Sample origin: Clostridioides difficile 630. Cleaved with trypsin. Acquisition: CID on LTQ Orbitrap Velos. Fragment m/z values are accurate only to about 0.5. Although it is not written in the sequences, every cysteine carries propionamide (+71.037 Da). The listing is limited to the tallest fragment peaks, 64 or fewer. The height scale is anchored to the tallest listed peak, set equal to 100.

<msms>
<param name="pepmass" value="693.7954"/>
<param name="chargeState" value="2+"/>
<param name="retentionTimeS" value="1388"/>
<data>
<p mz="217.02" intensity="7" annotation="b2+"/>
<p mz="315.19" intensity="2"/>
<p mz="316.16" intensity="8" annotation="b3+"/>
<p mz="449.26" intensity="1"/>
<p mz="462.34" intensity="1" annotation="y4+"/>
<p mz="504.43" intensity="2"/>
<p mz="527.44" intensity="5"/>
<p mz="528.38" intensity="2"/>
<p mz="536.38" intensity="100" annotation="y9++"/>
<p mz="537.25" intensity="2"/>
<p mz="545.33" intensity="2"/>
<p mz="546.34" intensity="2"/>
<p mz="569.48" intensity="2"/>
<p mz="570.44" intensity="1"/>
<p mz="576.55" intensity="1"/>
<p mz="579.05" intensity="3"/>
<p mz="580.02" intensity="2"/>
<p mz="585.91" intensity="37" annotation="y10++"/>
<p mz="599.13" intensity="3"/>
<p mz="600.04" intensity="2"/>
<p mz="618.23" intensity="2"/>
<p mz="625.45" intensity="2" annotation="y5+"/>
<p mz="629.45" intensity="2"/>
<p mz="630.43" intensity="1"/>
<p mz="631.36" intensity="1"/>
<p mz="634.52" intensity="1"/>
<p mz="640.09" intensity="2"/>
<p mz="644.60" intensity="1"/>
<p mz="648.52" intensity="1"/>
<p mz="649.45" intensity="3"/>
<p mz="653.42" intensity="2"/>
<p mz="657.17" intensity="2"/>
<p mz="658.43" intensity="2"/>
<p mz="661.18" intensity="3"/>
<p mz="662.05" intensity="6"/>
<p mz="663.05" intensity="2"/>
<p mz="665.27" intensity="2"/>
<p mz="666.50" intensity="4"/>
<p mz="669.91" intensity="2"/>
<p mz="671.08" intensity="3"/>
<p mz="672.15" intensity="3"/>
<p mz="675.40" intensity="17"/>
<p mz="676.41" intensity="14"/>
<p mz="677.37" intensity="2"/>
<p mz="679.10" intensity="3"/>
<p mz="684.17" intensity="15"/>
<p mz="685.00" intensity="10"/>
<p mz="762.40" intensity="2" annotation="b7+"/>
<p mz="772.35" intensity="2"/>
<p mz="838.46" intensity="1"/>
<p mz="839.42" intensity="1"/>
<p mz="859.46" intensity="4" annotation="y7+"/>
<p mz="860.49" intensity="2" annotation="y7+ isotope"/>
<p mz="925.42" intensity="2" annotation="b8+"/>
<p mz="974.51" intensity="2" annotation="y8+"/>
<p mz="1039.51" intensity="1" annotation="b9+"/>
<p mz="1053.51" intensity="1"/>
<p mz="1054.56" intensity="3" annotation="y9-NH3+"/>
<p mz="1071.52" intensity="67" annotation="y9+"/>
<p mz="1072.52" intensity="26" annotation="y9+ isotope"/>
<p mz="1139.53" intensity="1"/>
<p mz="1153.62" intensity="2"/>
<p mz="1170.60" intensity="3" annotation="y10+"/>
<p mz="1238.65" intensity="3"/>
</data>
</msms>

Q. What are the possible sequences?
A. SEVPDSM(ox)YNNSK
Reliability: 99%

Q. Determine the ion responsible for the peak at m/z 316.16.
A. Identity of m/z 316.16: b3+ - the first 3 residues (SEV), charge 1+.